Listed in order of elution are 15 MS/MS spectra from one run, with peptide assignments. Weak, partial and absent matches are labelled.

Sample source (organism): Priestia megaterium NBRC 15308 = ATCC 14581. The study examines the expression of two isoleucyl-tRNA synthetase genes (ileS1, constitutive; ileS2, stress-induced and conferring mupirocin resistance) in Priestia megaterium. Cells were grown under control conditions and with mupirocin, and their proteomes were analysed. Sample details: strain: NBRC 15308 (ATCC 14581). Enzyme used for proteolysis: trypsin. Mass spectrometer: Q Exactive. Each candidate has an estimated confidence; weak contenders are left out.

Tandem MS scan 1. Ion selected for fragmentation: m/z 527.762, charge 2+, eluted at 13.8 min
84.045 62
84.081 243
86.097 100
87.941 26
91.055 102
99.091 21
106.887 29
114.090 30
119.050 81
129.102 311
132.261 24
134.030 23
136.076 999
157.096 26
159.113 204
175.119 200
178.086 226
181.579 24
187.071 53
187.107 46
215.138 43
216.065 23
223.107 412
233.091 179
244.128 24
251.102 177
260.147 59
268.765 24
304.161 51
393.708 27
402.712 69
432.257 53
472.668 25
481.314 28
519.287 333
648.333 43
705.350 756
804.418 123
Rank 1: YSVGESKER 99%
Monoisotopic mass: 1053.5091 Da | Intensity explained: 84% | Organism: Priestia megaterium
Annotated peaks: immonium E-H2O = 84.045, immonium K-NH3 = 84.081, internal VG-CO = 129.102, immonium Y = 136.076, internal VG = 157.096, internal SV-CO = 159.113, y1 = 175.119, internal GE = 187.071, internal SV = 187.107, a2 = 223.107, b2-H2O = 233.091, internal SVG = 244.128, b2 = 251.102, y4^2+ = 260.147, y2 = 304.161, y7-H2O^2+ = 393.708, y7^2+ = 402.712, y3 = 432.257, y4 = 519.287, y5 = 648.333, y6 = 705.350, y7 = 804.418

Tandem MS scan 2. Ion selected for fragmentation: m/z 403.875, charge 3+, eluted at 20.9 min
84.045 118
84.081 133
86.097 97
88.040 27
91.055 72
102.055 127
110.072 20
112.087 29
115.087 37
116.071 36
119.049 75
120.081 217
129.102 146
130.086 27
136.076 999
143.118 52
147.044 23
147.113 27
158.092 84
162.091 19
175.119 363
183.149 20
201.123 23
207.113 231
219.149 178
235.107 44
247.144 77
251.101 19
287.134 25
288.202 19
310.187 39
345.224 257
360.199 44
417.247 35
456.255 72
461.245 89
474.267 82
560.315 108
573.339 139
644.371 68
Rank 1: KVTEDYEGLR 90%
Monoisotopic mass: 1208.6037 Da | Intensity explained: 57% | Organism: Priestia megaterium
Annotated peaks: immonium E-H2O = 84.045, immonium K-NH3 = 84.081, immonium L/I = 86.097, immonium D = 88.040, immonium E = 102.055, immonium R-NH3 = 112.087, immonium Y = 136.076, y1-NH3 = 158.092, y1 = 175.119, internal VT = 201.123, y2 = 288.202, y3 = 345.224, y4-H2O = 456.255, y4 = 474.267

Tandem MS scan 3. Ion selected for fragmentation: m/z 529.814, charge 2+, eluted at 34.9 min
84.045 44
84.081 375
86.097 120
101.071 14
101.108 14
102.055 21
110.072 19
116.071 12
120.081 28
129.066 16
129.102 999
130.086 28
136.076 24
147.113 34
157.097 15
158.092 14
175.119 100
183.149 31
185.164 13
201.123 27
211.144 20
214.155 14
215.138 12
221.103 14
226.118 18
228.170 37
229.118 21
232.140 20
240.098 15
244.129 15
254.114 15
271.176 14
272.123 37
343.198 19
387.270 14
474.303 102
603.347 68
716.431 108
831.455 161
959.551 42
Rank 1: VKDLESVLR 99%
Monoisotopic mass: 1057.6132 Da | Intensity explained: 47% | Organism: Priestia megaterium
Annotated peaks: immonium E-H2O = 84.045, immonium K-NH3 = 84.081, immonium L/I = 86.097, immonium K = 101.108, immonium E = 102.055, y1-NH3 = 158.092, y1 = 175.119, b2-NH3 = 211.144, b2 = 228.170, y2-NH3 = 271.176, b3 = 343.198, y3 = 387.270, y4 = 474.303, y5 = 603.347, y6 = 716.431, y7 = 831.455, y8 = 959.551

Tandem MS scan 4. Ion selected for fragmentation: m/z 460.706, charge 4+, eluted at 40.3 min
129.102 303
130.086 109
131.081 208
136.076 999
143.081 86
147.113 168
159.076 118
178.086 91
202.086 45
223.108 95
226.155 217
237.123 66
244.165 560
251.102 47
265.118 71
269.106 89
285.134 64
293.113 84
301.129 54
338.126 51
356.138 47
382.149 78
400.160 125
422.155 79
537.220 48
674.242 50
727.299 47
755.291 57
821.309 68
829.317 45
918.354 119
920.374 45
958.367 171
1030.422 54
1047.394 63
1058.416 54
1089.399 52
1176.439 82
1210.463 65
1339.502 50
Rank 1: GTYSMHFDHYEEVPK 60%
Annotated peaks: y1-H2O = 129.102, y1-NH3 = 130.086, a2 = 131.081, immonium Y = 136.076, y1 = 147.113, b2 = 159.076, internal YS-CO = 223.108, y2-H2O = 226.155, internal TY-CO = 237.123, y2 = 244.165, internal YS = 251.102, internal TY = 265.118, internal MH = 269.106, internal HF = 285.134, internal YE = 293.113, internal HY = 301.129, internal SMH-H2O = 338.126, internal SMH = 356.138, internal HFD = 400.160, internal YEE = 422.155, internal HFDH = 537.220, b9-H2O = 1058.416

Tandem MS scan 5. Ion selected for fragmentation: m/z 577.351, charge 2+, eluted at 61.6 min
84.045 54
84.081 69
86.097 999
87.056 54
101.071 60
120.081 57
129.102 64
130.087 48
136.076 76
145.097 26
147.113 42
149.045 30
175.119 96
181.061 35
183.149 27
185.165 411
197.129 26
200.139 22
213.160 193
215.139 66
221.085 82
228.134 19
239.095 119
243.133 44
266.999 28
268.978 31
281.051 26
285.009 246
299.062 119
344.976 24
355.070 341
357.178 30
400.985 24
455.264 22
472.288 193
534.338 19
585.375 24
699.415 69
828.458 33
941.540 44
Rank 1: IVLENIPTVR 99%
Monoisotopic mass: 1152.6867 Da | Intensity explained: 59% | Organism: Priestia megaterium
Annotated peaks: immonium E-H2O = 84.045, immonium L/I = 86.097, immonium N = 87.056, y1 = 175.119, a2 = 185.165, internal NI-CO = 200.139, b2 = 213.160, internal LE-CO = 215.139, internal NI = 228.134, internal LE = 243.133, internal LEN = 357.178, y4-NH3 = 455.264, y4 = 472.288, y5 = 585.375, y6 = 699.415, y7 = 828.458, y8 = 941.540

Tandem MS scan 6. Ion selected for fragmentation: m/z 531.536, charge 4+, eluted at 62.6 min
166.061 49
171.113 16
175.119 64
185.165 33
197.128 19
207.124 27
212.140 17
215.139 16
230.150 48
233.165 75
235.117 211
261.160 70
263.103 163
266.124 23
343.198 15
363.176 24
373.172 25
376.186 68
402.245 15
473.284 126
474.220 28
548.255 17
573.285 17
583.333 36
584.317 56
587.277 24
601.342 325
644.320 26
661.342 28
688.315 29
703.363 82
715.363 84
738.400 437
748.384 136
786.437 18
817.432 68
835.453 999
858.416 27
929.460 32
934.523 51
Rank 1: AGLTKEDVDFLVPHQANIR 99%
Monoisotopic mass: 2122.1171 Da | Intensity explained: 85% | Organism: Priestia megaterium
Annotated peaks: internal GL = 171.113, y1 = 175.119, internal VP = 197.128, internal PH-CO = 207.124, internal TK-H2O = 212.140, internal LT = 215.139, internal TK = 230.150, internal FL-CO = 233.165, internal PH = 235.117, internal FL = 261.160, internal DF = 263.103, internal HQ = 266.124, b4 = 343.198, internal PHQ = 363.176, internal KED = 373.172, internal DFL = 376.186, y3 = 402.245, y4 = 473.284, internal TKED = 474.220, internal PHQAN = 548.255, y5-NH3 = 584.317, y5 = 601.342, internal PHQANI = 661.342, b7 = 715.363, y6 = 738.400, y7 = 835.453, b9 = 929.460, y8 = 934.523

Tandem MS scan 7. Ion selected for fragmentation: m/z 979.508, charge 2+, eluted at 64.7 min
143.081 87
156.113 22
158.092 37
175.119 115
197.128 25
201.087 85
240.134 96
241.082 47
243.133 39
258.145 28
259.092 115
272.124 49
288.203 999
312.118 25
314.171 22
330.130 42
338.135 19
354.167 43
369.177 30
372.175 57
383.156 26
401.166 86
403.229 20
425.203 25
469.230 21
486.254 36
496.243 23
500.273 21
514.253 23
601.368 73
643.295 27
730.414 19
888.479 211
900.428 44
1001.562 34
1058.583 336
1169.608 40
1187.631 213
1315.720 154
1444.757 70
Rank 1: AAEELEKEGISAEVVDLR 99%
Monoisotopic mass: 1957.0004 Da | Intensity explained: 96% | Organism: Priestia megaterium
Annotated peaks: b2 = 143.081, y1-NH3 = 158.092, y1 = 175.119, internal AE = 201.087, internal EK-H2O = 240.134, internal EE-H2O = 241.082, internal EL = 243.133, internal EK = 258.145, internal EE = 259.092, b3 = 272.124, y2 = 288.203, internal AEE-H2O = 312.118, internal VVD = 314.171, internal AEE = 330.130, internal EEL-H2O = 354.167, internal EEL = 372.175, b4-H2O = 383.156, b4 = 401.166, y3 = 403.229, a5 = 486.254, b5-H2O = 496.243, internal ELEK = 500.273, b5 = 514.253, y5 = 601.368, b6 = 643.295, y6 = 730.414, y8 = 888.479, b8 = 900.428, y9 = 1001.562, y10 = 1058.583, y11-H2O = 1169.608, y11 = 1187.631, y12 = 1315.720, y13 = 1444.757

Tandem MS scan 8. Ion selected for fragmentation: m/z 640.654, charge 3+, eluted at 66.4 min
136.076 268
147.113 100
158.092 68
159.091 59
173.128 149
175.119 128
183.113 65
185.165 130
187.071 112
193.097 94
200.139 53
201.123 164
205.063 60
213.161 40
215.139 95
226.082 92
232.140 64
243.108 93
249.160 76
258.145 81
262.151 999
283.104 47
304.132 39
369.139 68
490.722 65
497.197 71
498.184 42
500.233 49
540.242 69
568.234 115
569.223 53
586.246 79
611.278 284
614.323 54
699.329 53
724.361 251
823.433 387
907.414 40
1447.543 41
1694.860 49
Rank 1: QAGEEAINQGVVIAYDSR 90%
Monoisotopic mass: 1918.9385 Da | Intensity explained: 68% | Organism: Priestia megaterium
Annotated peaks: immonium Y = 136.076, y1-NH3 = 158.092, y1 = 175.119, internal VI-CO = 185.165, internal GE = 187.071, internal VI = 213.161, internal NQ = 243.108, y2 = 262.151, b4-NH3 = 369.139, b5-H2O = 497.197, b5-NH3 = 498.184, y4 = 540.242, b6-H2O = 568.234, b6-NH3 = 569.223, b6 = 586.246, y5 = 611.278, b7 = 699.329, y6 = 724.361, y7 = 823.433

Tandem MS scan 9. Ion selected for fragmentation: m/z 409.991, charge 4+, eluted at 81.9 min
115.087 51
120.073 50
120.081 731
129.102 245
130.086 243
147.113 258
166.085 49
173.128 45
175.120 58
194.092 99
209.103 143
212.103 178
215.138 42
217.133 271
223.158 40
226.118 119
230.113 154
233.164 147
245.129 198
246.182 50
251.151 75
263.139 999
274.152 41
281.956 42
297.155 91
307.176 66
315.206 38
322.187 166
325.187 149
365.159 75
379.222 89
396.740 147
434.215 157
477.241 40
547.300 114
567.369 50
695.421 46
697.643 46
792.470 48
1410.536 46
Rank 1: QTILEFIPQAHIVK 90%
Monoisotopic mass: 1635.9348 Da | Intensity explained: 50% | Organism: Priestia megaterium
Annotated peaks: immonium F = 120.081, y1-H2O = 129.102, y1-NH3 = 130.086, y1 = 147.113, b2-H2O = 212.103, b2 = 230.113, y2 = 246.182, internal PQA = 297.155, a3 = 315.206, internal AHI = 322.187, b3-H2O = 325.187, y7^2+ = 396.740, internal PQAH = 434.215, internal PQAHI = 547.300, y5 = 567.369, y6 = 695.421, y7 = 792.470

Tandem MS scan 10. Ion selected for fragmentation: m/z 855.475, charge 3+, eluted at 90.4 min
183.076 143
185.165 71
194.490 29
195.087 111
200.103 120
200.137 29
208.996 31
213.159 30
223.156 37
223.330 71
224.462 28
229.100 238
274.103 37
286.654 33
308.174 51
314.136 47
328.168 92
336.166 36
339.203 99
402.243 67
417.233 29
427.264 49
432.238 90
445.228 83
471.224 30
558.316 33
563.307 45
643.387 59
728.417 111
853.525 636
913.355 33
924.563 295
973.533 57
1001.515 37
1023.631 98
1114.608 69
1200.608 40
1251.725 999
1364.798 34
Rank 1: AQSGELGILHGHIPMVAPLQIGAVR 90%
Monoisotopic mass: 2563.4057 Da | Intensity explained: 77% | Organism: Priestia megaterium
Annotated peaks: b2-NH3 = 183.076, internal HG = 195.087, b2 = 200.103, internal PM = 229.100, internal SGE = 274.103, internal LHG = 308.174, internal PMV = 328.168, internal PLQ = 339.203, y4 = 402.243, y8^2+ = 427.264, internal LHGH = 445.228, y6 = 643.387, y8 = 853.525, y9 = 924.563, y10 = 1023.631, b12 = 1200.608, y12 = 1251.725, y13 = 1364.798

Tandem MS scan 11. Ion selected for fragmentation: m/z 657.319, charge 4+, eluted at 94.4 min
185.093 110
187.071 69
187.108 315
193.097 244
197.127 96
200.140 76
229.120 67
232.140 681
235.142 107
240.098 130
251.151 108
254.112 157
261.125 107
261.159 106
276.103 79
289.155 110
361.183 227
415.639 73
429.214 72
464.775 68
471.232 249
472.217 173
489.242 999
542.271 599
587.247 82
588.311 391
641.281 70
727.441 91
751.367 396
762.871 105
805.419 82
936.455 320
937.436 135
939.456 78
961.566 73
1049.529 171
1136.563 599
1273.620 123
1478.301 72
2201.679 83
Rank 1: GIYPSSANFSTDLHSLGQYVQEGR 90%
Monoisotopic mass: 2625.2459 Da | Intensity explained: 62% | Organism: Priestia megaterium
Annotated peaks: internal PS = 185.093, internal EG = 187.071, y2 = 232.140, internal LH = 251.151, internal YP = 261.125, y3 = 361.183, y4-H2O = 471.232, y4-NH3 = 472.217, y4 = 489.242, y5 = 588.311, y6 = 751.367, y8 = 936.455, b9 = 937.436, y9 = 1049.529, y10 = 1136.563, y11 = 1273.620

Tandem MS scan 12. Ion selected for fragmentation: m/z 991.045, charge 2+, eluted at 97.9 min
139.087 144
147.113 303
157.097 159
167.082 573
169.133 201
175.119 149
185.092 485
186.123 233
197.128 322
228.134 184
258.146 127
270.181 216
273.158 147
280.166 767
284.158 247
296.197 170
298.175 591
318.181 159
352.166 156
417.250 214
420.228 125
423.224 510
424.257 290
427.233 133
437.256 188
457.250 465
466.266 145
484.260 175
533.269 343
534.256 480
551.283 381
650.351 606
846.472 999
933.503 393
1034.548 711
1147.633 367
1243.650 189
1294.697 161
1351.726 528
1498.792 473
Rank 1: GKPSIFGFITSPVVQFEK 99%
Monoisotopic mass: 1980.0720 Da | Intensity explained: 82% | Organism: Priestia megaterium
Annotated peaks: y1 = 147.113, internal PS-CO = 157.097, internal PS-H2O = 167.082, internal PV-CO = 169.133, internal PS = 185.092, b2 = 186.123, internal PV = 197.128, internal VQ = 228.134, y2-H2O = 258.146, internal PSI-H2O = 280.166, internal PVV = 296.197, internal PSI = 298.175, internal IFG = 318.181, internal FGF = 352.166, y3 = 423.224, internal PVVQ = 424.257, b5-NH3 = 466.266, y4-H2O = 533.269, y4-NH3 = 534.256, y4 = 551.283, y5 = 650.351, y7 = 846.472, y8 = 933.503, y9 = 1034.548, y10 = 1147.633, y11 = 1294.697, y12 = 1351.726, y13 = 1498.792

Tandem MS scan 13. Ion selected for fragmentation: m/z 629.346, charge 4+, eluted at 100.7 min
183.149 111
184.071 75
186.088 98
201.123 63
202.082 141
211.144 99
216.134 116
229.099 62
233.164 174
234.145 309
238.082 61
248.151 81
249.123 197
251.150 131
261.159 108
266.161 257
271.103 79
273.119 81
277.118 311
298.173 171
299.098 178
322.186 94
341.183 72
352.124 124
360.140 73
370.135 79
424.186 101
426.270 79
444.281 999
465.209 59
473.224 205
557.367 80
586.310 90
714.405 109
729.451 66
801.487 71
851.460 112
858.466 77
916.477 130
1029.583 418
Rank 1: GGSNAIFEFLALHKPMMIIPLSK 90%
Monoisotopic mass: 2513.3538 Da | Intensity explained: 84% | Organism: Priestia megaterium
Annotated peaks: internal IP-CO = 183.149, b3-H2O = 184.071, internal NA = 186.088, internal LS = 201.123, b3 = 202.082, internal IP = 211.144, y2-H2O = 216.134, internal PM = 229.099, internal IF-CO = 233.164, y2 = 234.145, internal FE-CO = 249.123, internal LH = 251.150, internal IF = 261.159, internal HK = 266.161, internal SNA = 273.119, internal FE = 277.118, internal PLS = 298.173, b4-NH3 = 299.098, internal ALH = 322.186, internal PMM = 360.140, b5-NH3 = 370.135, internal FEF = 424.186, y4-H2O = 426.270, y4 = 444.281, internal PMMI = 473.224, y5 = 557.367, internal PMMII = 586.310, y7 = 801.487, y9 = 1029.583

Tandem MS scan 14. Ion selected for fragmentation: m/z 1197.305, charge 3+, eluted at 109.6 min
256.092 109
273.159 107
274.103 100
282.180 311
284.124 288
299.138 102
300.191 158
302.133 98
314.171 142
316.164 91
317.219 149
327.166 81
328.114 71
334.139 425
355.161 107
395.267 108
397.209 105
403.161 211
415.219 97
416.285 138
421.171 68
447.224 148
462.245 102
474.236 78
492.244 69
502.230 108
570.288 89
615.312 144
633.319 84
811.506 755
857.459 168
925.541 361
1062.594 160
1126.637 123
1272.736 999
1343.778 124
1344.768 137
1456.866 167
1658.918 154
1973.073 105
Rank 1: FADSVLITDETLAEIEALSDLAPLHNPANIVGIK 90%
Monoisotopic mass: 3588.8927 Da | Intensity explained: 79% | Organism: Priestia megaterium
Annotated peaks: internal ADS-H2O = 256.092, internal ADS = 274.103, internal LAP = 282.180, internal DSV-H2O = 284.124, y3-NH3 = 300.191, internal DSV = 302.133, internal LAE = 314.171, y3 = 317.219, b3 = 334.139, internal LAPL = 395.267, internal DLAP = 397.209, b4-H2O = 403.161, internal DSVL = 415.219, y4 = 416.285, b4 = 421.171, internal PLHN = 462.245, b5-H2O = 502.230, b6-H2O = 615.312, b6 = 633.319, y8 = 811.506, y9 = 925.541, y10 = 1062.594, y12 = 1272.736, y13 = 1343.778, y14 = 1456.866, y16 = 1658.918

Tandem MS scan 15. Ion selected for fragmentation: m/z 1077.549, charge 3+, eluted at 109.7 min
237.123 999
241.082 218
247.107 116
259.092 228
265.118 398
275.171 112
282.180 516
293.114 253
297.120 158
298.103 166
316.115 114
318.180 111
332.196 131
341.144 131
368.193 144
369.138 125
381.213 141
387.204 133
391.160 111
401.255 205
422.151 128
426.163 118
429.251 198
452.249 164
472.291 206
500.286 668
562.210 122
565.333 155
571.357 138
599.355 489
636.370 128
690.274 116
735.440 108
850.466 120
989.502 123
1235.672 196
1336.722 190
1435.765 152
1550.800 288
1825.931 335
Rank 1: TYEEGAGVPALFAVFQDVTGEAKDVALAYAK 90%
Monoisotopic mass: 3229.6183 Da | Intensity explained: 79% | Organism: Priestia megaterium
Annotated peaks: a2 = 237.123, internal EE-H2O = 241.082, b2-H2O = 247.107, internal EE = 259.092, b2 = 265.118, internal PAL = 282.180, internal YE = 293.114, internal EEG-H2O = 298.103, internal EEG = 316.115, internal FAV = 318.180, internal ALF = 332.196, y3 = 381.213, internal FQD = 391.160, internal PALF = 429.251, y4 = 452.249, internal PALFA = 500.286, b5-H2O = 562.210, y5 = 565.333, internal PALFAV = 599.355, y6 = 636.370, b7-H2O = 690.274, y7 = 735.440, y8 = 850.466, y29^3+ = 989.502, y12 = 1235.672, y14 = 1435.765, y15 = 1550.800, y17 = 1825.931